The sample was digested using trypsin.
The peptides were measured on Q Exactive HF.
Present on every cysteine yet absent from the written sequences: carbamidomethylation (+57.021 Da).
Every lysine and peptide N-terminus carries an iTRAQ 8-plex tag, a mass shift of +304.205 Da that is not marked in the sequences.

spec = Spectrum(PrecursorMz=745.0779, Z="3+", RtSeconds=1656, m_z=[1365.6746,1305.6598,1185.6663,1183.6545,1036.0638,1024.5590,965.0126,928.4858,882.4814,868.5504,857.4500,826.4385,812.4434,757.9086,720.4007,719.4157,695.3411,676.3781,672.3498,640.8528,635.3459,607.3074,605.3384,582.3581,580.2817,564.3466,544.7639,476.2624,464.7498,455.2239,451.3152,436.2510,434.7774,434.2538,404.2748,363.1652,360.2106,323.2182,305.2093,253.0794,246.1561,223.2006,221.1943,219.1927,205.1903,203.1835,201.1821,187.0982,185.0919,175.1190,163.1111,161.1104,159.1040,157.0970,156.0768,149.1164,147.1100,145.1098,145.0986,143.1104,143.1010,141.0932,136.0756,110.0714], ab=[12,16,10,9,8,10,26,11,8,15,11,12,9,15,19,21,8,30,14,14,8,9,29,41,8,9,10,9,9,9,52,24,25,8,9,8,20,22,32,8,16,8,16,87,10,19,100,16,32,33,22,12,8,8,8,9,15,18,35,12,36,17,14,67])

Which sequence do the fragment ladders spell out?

The neutral mass is 2232.212 Da for the 3+ precursor at m/z 745.0779.

y series, read from the C-terminus, starting from water plus a proton (19.018):
y1 451.3152: +432.2974 = K(+304.21)
y2 582.3581: +131.0429 = M
y3 719.4157: +137.0576 = H
y4 882.4814: +163.0657 = Y
y6 1024.5590: +142.0776 = perhaps A + A
y ion 1365.6746: +341.1156 = a gap (residues unknown)
From the end of the y ladder to the whole peptide (MH+): 867.54 = a gap consistent with K(+304.21) + M, after taking off the terminal +304.21

b series, read from the N-terminus, starting from a proton (1.007):
b1 436.2510: +435.2437 = M with the terminal +304.21
b2 868.5504: +432.2994 = K(+304.21)

These singly charged ions give only part of the sequence: MK<341.1156><142.0776>YHMK.

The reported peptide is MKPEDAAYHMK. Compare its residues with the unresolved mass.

341.1156 Da is PED, whose residues add up to 341.122.
142.0776 Da is AA, whose residues add up to 142.074.
The whole peptide comes to 2232.216 Da, against 2232.212 measured.

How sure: 0.99
Peak annotations:
451.3152  y1
582.3581  y2
719.4157  y3
360.2106  y3++
882.4814  y4
1024.5590  y6
1365.6746  y9
436.2510  b1
868.5504  b2
434.7774  b2++
605.3384  b5++
640.8528  b6++
676.3781  b7++
757.9086  b8++
826.4385  b9++
564.3466  y2-H2O
110.0714  Imm-H
136.0756  Imm-Y
305.2093  whole tag